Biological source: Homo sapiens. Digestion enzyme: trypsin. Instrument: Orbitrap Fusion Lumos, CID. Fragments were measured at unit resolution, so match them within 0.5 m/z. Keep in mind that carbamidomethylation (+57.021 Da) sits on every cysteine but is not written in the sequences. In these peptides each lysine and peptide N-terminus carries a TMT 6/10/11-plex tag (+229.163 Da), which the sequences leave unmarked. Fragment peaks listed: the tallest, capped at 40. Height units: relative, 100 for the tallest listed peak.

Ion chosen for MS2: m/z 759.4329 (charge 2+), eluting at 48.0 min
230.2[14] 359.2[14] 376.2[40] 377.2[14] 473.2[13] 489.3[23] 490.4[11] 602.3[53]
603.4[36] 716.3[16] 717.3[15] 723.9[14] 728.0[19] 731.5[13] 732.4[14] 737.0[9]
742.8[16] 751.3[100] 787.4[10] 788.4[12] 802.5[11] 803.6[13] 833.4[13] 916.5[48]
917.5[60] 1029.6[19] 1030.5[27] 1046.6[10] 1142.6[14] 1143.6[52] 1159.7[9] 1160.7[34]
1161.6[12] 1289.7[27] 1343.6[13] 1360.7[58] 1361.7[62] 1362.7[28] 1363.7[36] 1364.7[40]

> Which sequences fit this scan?
1. ENENAELLK (0.99)

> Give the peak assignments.
376.2 is y1, 489.3 is y2, 731.5 is y4, 802.5 is y5, 916.5 is y6, 1159.7 is y8, 359.2 is b1, 473.2 is b2, 716.3 is b4, 787.4 is b5, 1029.6 is b7, 1142.6 is b8, 602.3 is y3 or b3, 751.3 is parent-NH3 2+, 377.2 is y1 isotope

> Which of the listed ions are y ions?
y1, y2, y4, y5, y6 and y8.